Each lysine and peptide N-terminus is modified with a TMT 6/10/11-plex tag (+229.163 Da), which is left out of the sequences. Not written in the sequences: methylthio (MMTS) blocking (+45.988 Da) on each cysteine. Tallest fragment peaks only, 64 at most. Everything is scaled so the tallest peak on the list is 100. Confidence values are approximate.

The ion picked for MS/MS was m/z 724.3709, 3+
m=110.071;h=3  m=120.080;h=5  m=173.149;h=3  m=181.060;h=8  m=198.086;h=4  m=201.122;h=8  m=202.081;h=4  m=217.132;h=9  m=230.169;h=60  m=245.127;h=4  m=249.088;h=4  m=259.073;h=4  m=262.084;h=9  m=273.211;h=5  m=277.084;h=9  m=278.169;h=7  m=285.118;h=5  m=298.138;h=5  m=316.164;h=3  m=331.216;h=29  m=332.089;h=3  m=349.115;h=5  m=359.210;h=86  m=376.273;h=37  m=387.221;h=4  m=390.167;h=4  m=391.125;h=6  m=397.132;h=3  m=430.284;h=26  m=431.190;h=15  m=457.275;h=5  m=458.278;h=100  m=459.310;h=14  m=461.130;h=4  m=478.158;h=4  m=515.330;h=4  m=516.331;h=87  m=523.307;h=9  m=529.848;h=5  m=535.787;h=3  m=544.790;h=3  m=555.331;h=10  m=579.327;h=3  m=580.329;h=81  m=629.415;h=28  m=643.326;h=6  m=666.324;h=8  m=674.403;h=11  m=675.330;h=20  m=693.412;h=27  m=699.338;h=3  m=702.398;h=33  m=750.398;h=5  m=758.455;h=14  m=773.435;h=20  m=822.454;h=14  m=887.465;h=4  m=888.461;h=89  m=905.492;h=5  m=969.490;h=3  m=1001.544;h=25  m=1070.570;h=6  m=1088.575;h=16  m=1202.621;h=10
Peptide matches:
1. EVPFADLSNM(+15.99)EIGM(+15.99)K: 99%
Chemical formula: C89[13C]8H157N19[15N]2O30S2; Mass error: -6.8 ppm; Bonds covered: 14 of 14; Observed mass: 2170.091 Da; Order not shown by the fragments: none
Ions assigned:
| m/z | ion |
|---|---|
| 376.27 | y1 |
| 523.31 | y2 |
| 580.33 | y3 |
| 693.41 | y4 |
| 822.45 | y5 |
| 969.49 | y6 |
| 359.21 | b1 |
| 458.28 | b2 |
| 555.33 | b3 |
| 702.40 | b4 |
| 773.44 | b5 |
| 888.46 | b6 |
| 1001.54 | b7 |
| 1088.58 | b8 |
| 1202.62 | b9 |
| 459.31 | y2-CH4SO |
| 516.33 | y3-CH4SO |
| 629.42 | y4-CH4SO |
| 758.46 | y5-CH4SO |
| 905.49 | y6-CH4SO |
| 1070.57 | b8-H2O |
| 331.22 | a1 |
| 430.28 | a2 |
| 674.40 | a4 |
| 201.12 | int LS |
| 202.08 | int SN |
| 217.13 | int PF-CO |
| 245.13 | int PF |
| 249.09 | int M(+15.99)E-CO |
| 259.07 | int M(+15.99)E-H2O |
| 262.08 | int NM(+15.99) |
| 277.08 | int M(+15.99)E |
| 316.16 | int PFA |
| 349.12 | int SNM(+15.99) |
| 390.17 | int M(+15.99)EI |
| 391.13 | int NM(+15.99)E |
| 431.19 | int PFAD |
| 478.16 | int SNM(+15.99)E |
| 120.08 | Imm-F |
| 230.17 | tag ion |

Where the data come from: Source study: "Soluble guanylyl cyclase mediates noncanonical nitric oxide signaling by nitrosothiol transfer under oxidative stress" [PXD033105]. Organisms in this study: Mus musculus and Rattus norvegicus. Protease: trypsin. The measurements were made on Q Exactive HF.